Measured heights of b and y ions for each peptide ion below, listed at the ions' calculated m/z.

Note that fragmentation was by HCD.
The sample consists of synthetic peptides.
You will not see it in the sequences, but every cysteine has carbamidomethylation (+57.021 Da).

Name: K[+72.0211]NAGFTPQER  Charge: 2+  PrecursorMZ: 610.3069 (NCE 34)
MZ:175.12 | y:15 | ann:y(1)+ / MZ:304.16 | y:4 | ann:y(2)+ / MZ:315.17 | y:44 | ann:b(2)+ / MZ:386.20 | y:24 | ann:b(3)+ / MZ:432.22 | y:3 | ann:y(3)+ /
MZ:443.22 | y:3 | ann:b(4)+ / MZ:529.27 | y:58 | ann:y(4)+ / MZ:590.29 | y:1 | ann:b(5)+ / MZ:630.32 | y:36 | ann:y(5)+ / MZ:691.34 | y:1 | ann:b(6)+ /
MZ:777.39 | y:25 | ann:y(6)+ / MZ:788.39 | y:1 | ann:b(7)+ / MZ:834.41 | y:82 | ann:y(7)+ / MZ:905.45 | y:100 | ann:y(8)+ / MZ:916.45 | y:1 | ann:b(8)+ /
MZ:1019.49 | y:49 | ann:y(9)+

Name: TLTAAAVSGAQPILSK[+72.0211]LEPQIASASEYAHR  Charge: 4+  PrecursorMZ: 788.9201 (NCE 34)
MZ:175.12 | y:18 | ann:y(1)+ / MZ:215.14 | y:24 | ann:b(2)+ / MZ:312.18 | y:6 | ann:y(2)+ / MZ:316.19 | y:6 | ann:b(3)+ / MZ:381.68 | y:1 | ann:y(6)++ /
MZ:387.22 | y:4 | ann:b(4)+ / MZ:417.20 | y:2 | ann:y(7)++ / MZ:458.26 | y:9 | ann:b(5)+ / MZ:460.71 | y:3 | ann:y(8)++ / MZ:496.23 | y:2 | ann:y(9)++ /
MZ:529.30 | y:16 | ann:b(6)+ / MZ:546.28 | y:10 | ann:y(4)+ / MZ:616.80 | y:2 | ann:y(11)++ / MZ:628.37 | y:11 | ann:b(7)+ / MZ:665.33 | y:41 | ann:y(12)++ /
MZ:675.32 | y:6 | ann:y(5)+ / MZ:715.40 | y:1 | ann:b(8)+ / MZ:729.85 | y:5 | ann:y(13)++ / MZ:762.35 | y:23 | ann:y(6)+ / MZ:772.42 | y:3 | ann:b(9)+ /
MZ:786.39 | y:6 | ann:y(14)++ / MZ:833.39 | y:16 | ann:y(7)+ / MZ:843.46 | y:7 | ann:b(10)+ / MZ:886.45 | y:3 | ann:y(15)++ / MZ:920.42 | y:44 | ann:y(8)+ /
MZ:929.97 | y:11 | ann:y(16)++ / MZ:971.52 | y:10 | ann:b(11)+ / MZ:986.51 | y:11 | ann:y(17)++ / MZ:991.46 | y:62 | ann:y(9)+ / MZ:1091.58 | y:16 | ann:y(19)++ /
MZ:1104.54 | y:27 | ann:y(10)+ / MZ:1232.60 | y:6 | ann:y(11)+ / MZ:1329.65 | y:100 | ann:y(12)+ / MZ:1458.70 | y:21 | ann:y(13)+ / MZ:1571.78 | y:13 | ann:y(14)+ /
MZ:1771.90 | y:2 | ann:y(15)+ / MZ:1858.93 | y:3 | ann:y(16)+ / MZ:1972.01 | y:2 | ann:y(17)+

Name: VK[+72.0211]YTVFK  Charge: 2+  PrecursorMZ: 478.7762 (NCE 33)
MZ:147.11 | y:66 | ann:y(1)+ / MZ:294.18 | y:84 | ann:y(2)+ / MZ:300.19 | y:53 | ann:b(2)+ / MZ:393.25 | y:25 | ann:y(3)+ / MZ:429.24 | y:10 | ann:y(6)++ /
MZ:463.26 | y:9 | ann:b(3)+ / MZ:494.30 | y:31 | ann:y(4)+ / MZ:564.30 | y:12 | ann:b(4)+ / MZ:657.36 | y:100 | ann:y(5)+ / MZ:857.48 | y:74 | ann:y(6)+

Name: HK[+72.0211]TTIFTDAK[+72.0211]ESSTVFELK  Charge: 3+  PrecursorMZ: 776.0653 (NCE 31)
MZ:147.11 | y:100 | ann:y(1)+ / MZ:260.20 | y:11 | ann:y(2)+ / MZ:338.18 | y:16 | ann:b(2)+ / MZ:389.24 | y:10 | ann:y(3)+ / MZ:400.72 | y:12 | ann:b(6)++ /
MZ:451.24 | y:11 | ann:b(7)++ / MZ:455.75 | y:3 | ann:y(8)++ / MZ:536.31 | y:16 | ann:y(4)+ / MZ:540.28 | y:6 | ann:b(4)+ / MZ:620.33 | y:9 | ann:y(10)++ /
MZ:644.33 | y:3 | ann:b(10)++ / MZ:653.36 | y:30 | ann:b(5)+ / MZ:655.85 | y:8 | ann:y(11)++ / MZ:736.42 | y:11 | ann:y(6)+ / MZ:800.43 | y:40 | ann:b(6)+ /
MZ:823.46 | y:14 | ann:y(7)+ / MZ:910.49 | y:10 | ann:y(8)+ / MZ:1016.50 | y:8 | ann:b(8)+ / MZ:1039.53 | y:30 | ann:y(9)+ / MZ:1087.54 | y:14 | ann:b(9)+ /
MZ:1239.65 | y:13 | ann:y(10)+ / MZ:1287.66 | y:2 | ann:b(10)+ / MZ:1310.68 | y:60 | ann:y(11)+ / MZ:1416.70 | y:3 | ann:b(11)+